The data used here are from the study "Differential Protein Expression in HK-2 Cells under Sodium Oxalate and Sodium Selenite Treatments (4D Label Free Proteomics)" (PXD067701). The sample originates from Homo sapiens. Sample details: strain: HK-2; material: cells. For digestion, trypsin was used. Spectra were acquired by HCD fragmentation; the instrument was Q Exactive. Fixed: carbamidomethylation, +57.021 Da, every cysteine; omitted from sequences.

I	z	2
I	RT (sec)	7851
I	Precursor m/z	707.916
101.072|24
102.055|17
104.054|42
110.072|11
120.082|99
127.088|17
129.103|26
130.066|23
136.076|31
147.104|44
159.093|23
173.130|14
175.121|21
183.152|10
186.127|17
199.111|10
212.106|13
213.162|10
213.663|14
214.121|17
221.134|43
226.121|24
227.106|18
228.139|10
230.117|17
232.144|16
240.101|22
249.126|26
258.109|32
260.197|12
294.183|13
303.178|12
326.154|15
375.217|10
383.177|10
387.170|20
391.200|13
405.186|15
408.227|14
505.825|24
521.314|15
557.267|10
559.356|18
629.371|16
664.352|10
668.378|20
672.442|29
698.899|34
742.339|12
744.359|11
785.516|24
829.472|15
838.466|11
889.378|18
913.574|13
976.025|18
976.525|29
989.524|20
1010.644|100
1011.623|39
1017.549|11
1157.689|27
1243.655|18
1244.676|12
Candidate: QEFPQILTLIGR
Confidence: 0.99
Formula: C65H107N17O18; Intensity explained: 39%; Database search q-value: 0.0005; From protein: Endoplasmic reticulum aminopeptidase 1 (ERAP1, Q9NZ08); Organism: Homo sapiens
Ions assigned: 175.12 y1+ +R, 232.14 y2+ +G, 559.36 y5+ +TLI, 672.44 y6+ +L, 785.52 y7+ +I, 913.57 y8+ +Q, 1010.64 y9+ +P, 505.83 y9++, 1157.69 y10+ +F, 258.11 b2+ +QE, 240.10 b2-H2O+, 387.17 b3-H2O+, 101.07 a1+, 230.12 a2+, 698.90 precursor-H2O++, 102.06 Imm-E, 120.08 Imm-F